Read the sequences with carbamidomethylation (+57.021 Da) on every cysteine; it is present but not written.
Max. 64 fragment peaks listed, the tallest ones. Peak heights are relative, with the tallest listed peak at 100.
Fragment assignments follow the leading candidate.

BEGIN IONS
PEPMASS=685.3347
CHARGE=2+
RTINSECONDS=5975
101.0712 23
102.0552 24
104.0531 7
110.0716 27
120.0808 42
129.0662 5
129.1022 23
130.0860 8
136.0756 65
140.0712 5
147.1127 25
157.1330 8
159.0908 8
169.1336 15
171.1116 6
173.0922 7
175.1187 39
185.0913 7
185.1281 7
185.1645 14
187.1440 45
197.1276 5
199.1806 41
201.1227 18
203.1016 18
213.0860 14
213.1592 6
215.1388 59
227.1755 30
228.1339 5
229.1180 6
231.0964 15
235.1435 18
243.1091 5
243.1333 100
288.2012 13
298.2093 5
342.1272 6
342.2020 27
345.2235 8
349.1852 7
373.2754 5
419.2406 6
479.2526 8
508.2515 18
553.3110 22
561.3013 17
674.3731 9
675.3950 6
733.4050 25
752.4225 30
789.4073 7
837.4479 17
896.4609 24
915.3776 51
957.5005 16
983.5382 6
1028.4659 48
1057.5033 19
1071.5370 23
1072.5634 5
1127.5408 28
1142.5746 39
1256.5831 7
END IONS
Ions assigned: 102.06 is imm(E), 120.08 is imm(F), 136.08 is imm(Y), 175.12 is y1, 215.14 is a2, 243.13 is b2, 342.20 is b3, 508.25 is y4, 915.38 is y7, 1028.47 is y8, 1127.54 is y9, 1256.58 is y10
Candidates, best first:
- IEVLYEDEGFR, probability 0.99
Modified residues: none
Mass error: -0.9 ppm
Share of listed intensity explained: 40%
Cleavages seen: 6 of 10
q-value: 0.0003
Observed mass: 1368.655 Da
Order not shown by the fragments: Y5-D7, E8-F10

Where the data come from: The material is from Homo sapiens. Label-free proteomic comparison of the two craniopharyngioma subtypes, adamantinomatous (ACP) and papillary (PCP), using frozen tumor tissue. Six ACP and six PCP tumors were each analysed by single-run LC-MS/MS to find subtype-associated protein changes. Digestion enzyme: trypsin. Spectra were recorded on Q Exactive Plus using HCD fragmentation.